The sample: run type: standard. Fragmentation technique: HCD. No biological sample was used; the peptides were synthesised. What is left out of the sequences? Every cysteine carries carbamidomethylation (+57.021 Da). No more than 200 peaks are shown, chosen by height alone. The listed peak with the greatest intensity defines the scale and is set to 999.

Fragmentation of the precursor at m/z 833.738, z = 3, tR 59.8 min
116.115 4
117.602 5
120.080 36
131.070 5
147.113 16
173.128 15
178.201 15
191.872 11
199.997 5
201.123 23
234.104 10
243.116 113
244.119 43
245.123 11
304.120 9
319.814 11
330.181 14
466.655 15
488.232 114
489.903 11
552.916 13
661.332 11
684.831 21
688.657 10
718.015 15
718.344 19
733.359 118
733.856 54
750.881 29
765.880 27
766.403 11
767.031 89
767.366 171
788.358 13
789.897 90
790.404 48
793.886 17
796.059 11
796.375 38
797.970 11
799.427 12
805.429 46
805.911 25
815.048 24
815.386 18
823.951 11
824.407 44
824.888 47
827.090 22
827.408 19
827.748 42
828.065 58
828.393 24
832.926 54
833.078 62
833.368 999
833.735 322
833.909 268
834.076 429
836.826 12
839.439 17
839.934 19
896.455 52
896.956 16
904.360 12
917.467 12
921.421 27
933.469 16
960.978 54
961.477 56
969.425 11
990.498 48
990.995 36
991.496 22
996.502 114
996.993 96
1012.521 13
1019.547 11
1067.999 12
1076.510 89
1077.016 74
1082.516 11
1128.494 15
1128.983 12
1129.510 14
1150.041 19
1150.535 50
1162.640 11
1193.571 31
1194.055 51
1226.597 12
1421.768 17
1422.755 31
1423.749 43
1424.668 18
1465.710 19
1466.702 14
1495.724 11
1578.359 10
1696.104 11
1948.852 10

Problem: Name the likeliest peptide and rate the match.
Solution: LSFCAENVIPHFFCDTSTLLK, probability 99%

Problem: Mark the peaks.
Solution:
y1: 147.113
y11^2+: 684.831
y12: 1465.710
y12^2+: 733.359
y13^2+: 789.897
y14^2+: 839.439
y15^2+: 896.455
y16^2+: 960.978
y17^2+: 996.502
y18^2+: 1076.510
y18^3+: 718.015
y19^2+: 1150.041
y19^3+: 767.031
y20^2+: 1193.571
b2: 201.123
b8: 921.421
y18-NH3^2+: 1067.999
b3-H2O: 330.181
a2: 173.128
precursor-H2O^3+: 827.748
precursor-NH3^3+: 828.065
precursor^3+: 833.735
immonium F: 120.080
y18^3+ M+1: 718.344
y12^2+ M+1: 733.856
y19^3+ M+1: 767.366
y13^2+ M+1: 790.404
precursor-NH3^3+ M+1: 828.393
precursor^3+ M+1: 834.076
y14^2+ M+1: 839.934
y15^2+ M+1: 896.956
y16^2+ M+1: 961.477
y18^2+ M+1: 1077.016
y19^2+ M+1: 1150.535
y12 M+1: 1466.702